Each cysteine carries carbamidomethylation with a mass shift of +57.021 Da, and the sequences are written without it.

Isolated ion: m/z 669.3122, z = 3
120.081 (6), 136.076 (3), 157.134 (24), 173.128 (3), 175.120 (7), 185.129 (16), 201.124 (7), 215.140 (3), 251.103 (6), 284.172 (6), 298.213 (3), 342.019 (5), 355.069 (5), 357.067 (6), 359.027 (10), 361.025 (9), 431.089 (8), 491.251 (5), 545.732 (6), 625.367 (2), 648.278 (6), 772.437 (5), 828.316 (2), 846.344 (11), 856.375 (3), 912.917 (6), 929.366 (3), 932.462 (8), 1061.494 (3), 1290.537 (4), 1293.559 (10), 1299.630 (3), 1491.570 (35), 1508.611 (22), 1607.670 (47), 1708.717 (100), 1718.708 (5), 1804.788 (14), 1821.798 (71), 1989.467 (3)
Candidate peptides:
1) ALLTVW(+31.99)AEHMSEDCRR (prob. 90%)
Mods: dioxidation on W6
Elemental formula: C83H132N26O28S2
Theoretical neutral mass: 2004.9146 Da
Error: +0.1 ppm
Matched intensity: 75%
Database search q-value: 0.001
Fragment assignments:
- 175.120: y1 +R
- 491.251: y3 +CR
- 545.732: y8²⁺
- 1290.537: y10 +AE
- 1508.611: y11 +W(+31.99)
- 1607.670: y12 +V
- 1708.717: y13 +T
- 1821.798: y14 +L
- 185.129: b2 +AL
- 298.213: b3 +L
- 1491.570: y11-NH3
- 846.344: y13-NH3²⁺
- 1804.788: y14-NH3
- 157.134: a2
- 173.128: int. TV-CO
- 201.124: int. TV
- 215.140: int. LT

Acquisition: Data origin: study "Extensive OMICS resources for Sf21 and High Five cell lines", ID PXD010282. Species listed for the study: Spodoptera frugiperda and Trichoplusia ni. Sample details: strain: High Five; material: cells; extract: tryptic peptides, high pH reversed-phase prefractionated; method: MaxQuant Andromeda peak list, HCD FTMS. The protease here was trypsin. Note that fragments of known charge are reported as if singly charged.